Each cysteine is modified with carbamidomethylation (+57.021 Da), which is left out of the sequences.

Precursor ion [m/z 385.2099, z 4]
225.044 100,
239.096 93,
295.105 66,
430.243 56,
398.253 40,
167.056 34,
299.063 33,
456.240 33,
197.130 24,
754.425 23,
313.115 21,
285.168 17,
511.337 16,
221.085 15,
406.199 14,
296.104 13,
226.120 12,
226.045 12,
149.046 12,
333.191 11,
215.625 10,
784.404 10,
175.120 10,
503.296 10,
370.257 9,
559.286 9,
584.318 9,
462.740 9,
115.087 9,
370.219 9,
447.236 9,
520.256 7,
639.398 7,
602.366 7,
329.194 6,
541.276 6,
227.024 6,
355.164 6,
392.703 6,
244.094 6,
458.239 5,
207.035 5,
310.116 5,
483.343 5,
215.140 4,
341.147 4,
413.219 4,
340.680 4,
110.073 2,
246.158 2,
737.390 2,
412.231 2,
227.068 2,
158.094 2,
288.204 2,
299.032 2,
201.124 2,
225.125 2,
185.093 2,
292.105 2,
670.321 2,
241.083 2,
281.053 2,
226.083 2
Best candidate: RQLLQDPQEPSAR, confident
Modified residues: none
Molecular formula: C64H108N22O22
Precursor mass error: +6.3 ppm
Intensity explained: 30%
Cleavages seen: 10 of 12
Protein match: rRNA methyltransferase 1, mitochondrial (MRM1, Q6IN84)
Taxon: Homo sapiens
Neutral mass: 1536.810 Da
Order taken from the database: R1-Q2, P7-Q8
Peak identities: 158.094 is y1-NH3; 175.120 is y1; 215.625 is y4++; 246.158 is y2; 285.168 is b2; 333.191 is y3; 341.147 is internal QDP; 355.164 is internal PQE; 370.257 is a3; 392.703 is y7++; 398.253 is b3; 412.231 is y4-H2O; 413.219 is y4-NH3; 430.243 is y4; 483.343 is a4; 511.337 is b4; 541.276 is y5-H2O; 559.286 is y5; 639.398 is b5; 670.321 is y6-NH3; 754.425 is b6; 784.404 is y7

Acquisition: The sample under study is from Homo sapiens. The sample was digested using trypsin. MS/MS fragmentation: HCD.